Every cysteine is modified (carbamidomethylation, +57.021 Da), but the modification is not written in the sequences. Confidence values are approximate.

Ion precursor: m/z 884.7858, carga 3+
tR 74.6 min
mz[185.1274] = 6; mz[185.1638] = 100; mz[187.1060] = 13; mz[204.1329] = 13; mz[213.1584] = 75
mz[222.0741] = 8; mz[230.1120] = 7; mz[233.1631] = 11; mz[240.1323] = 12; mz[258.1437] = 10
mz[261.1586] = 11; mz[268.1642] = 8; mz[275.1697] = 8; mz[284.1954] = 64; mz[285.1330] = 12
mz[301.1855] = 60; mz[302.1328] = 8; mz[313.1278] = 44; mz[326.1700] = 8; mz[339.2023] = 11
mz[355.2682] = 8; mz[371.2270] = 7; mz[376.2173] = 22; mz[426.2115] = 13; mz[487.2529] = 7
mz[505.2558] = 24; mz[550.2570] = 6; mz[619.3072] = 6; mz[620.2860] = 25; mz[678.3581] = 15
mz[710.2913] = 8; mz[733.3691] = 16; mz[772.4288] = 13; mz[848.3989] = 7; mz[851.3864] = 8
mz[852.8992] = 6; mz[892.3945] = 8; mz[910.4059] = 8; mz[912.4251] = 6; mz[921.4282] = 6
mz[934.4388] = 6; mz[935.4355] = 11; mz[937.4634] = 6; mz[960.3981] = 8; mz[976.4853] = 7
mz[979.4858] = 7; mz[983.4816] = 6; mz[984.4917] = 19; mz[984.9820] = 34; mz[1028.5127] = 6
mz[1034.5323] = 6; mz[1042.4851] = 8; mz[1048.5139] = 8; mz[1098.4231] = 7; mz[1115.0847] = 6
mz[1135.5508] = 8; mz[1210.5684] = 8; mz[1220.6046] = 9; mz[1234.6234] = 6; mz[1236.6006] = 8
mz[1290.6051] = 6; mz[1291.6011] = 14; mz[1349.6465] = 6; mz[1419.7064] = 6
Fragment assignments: 275.1697 -> y2 +QK, 376.2173 -> y3 +T, 505.2558 -> y4 +E, 620.2860 -> y5 +N[Deamidated], 733.3691 -> y6 +I, 848.3989 -> y7 +D, 935.4355 -> y8 +S, 1048.5139 -> y9 +I, 1291.6011 -> y11 +GW, 1419.7064 -> y12 +K, 984.9820 -> y17++, 1042.4851 -> y18++ +D, 1135.5508 -> y20++ +SV, 1220.6046 -> y22++ +AV, 213.1584 -> b2 +VI, 284.1954 -> b3 +A, 258.1437 -> y2-NH3, 487.2529 -> y4-H2O, 302.1328 -> y5-NH3++, 185.1638 -> a2, 185.1274 -> int IA, 187.1060 -> int VS, 230.1120 -> int TQ, 326.1700 -> int DPL, 371.2270 -> int IAVS, 550.2570 -> int PLDSH, 678.3581 -> int PLDSHK
Interpretation: VIAVSVDPLDSHKGWISDIN[Deamidated]ETQK
Match confidence: high
Modified residues: deamidation on N20; Chemical formula: C117H186N30O40; Theoretical neutral mass: 2651.3443 Da; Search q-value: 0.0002; Protein: Peroxiredoxin (bcp3, A0A0K2GCR5)

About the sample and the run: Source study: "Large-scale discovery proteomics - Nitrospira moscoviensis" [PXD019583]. The analysed material came from Nitrospira moscoviensis. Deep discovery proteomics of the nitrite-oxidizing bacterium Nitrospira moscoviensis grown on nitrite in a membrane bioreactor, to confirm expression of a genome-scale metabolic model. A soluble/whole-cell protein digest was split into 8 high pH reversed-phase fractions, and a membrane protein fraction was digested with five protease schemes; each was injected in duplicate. Experimental condition: run type: fraction series; strain: M-1; genome: NZ_CP011801.1; material: cells; medium: NOB mineral salts medium with nitrite; setting: membrane bioreactor, steady state; extract: soluble protein fraction, high pH reversed-phase fractionated; fraction: high pH fraction 6. The digesting enzyme was trypsin. MS instrument: Q Exactive.